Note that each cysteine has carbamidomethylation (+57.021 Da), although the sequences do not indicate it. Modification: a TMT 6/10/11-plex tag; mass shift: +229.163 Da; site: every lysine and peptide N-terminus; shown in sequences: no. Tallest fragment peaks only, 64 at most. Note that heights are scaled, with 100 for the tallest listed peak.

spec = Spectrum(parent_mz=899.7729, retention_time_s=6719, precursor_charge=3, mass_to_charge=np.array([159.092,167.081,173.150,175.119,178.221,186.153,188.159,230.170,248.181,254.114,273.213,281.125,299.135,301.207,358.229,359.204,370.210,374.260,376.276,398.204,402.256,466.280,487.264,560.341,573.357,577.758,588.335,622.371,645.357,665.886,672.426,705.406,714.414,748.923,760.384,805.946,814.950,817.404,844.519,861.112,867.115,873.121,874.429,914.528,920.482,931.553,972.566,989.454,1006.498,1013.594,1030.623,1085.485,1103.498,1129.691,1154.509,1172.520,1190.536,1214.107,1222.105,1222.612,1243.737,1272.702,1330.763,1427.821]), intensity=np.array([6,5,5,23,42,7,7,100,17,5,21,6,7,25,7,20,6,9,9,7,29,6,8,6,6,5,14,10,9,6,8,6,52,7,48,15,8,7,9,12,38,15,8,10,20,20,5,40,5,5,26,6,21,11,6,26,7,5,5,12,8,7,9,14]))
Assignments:
  175.119 y1 +R
  359.204 y3 +PS
  487.264 y4 +Q
  844.519 y5 +K
  931.553 y6 +S
  466.280 y6++
  1030.623 y7 +V
  1129.691 y8 +V
  1243.737 y9 +N
  622.371 y9++
  1330.763 y10 +S
  665.886 y10++
  1427.821 y11 +P
  714.414 y11++
  301.207 b1 +A
  402.256 b2 +T
  588.335 b3 +W
  645.357 b4 +G
  760.384 b5 +D
  817.404 b6 +G
  874.429 b7 +G
  989.454 b8 +D
  1103.498 b9 +N
  914.528 y6-NH3
  1013.594 y7-NH3
  705.406 y11-H2O++
  748.923 y12-H3PO4++
  805.946 y13-H3PO4++
  920.482 y16-H3PO4++
  1006.498 y18-H3PO4++
  1190.536 y20-NH3++
  1085.485 b9-H2O
  1172.520 b10-H3PO4
  273.213 a1
  374.260 a2
  560.341 a3
  867.115 prec-H3PO4+++
  281.125 internal PSN-H2O
  299.135 internal PSN
  398.204 internal PSNV
  573.357 internal SKQ
  672.426 internal VSKQ
  159.092 Imm-W
  230.170 intact tag
Match: ATWGDGGDNS(+79.97)PSNVVSKQPSR
Est. probability: 0.99
PTMs: phosphorylation on S10 | Molecular formula: C105[13C]8H180N31[15N]2O41P | Theoretical neutral mass: 2696.2961 Da | Precursor mass error: +0.3 ppm | Matched intensity: 80% | Bond coverage: 19 of 20 | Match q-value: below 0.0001 | Protein's organism: Mus musculus | Order not fixed by the main ion series: P19-S20

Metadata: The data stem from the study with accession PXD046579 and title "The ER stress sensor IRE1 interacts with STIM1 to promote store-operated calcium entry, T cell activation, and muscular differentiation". The sample analysed here came from Mus musculus. The sample: strain: mouse embryonic fibroblasts; material: cells; medium: 25 mM glucose medium; extract: Fe-NTA phosphopeptide enrichment; mixed genotypes: IRE1 knockout and IRE1 knockout with IRE1-HA re-expression. Proteolysis: trypsin. The instrument in this experiment was Orbitrap Fusion Lumos; ions were fragmented by HCD.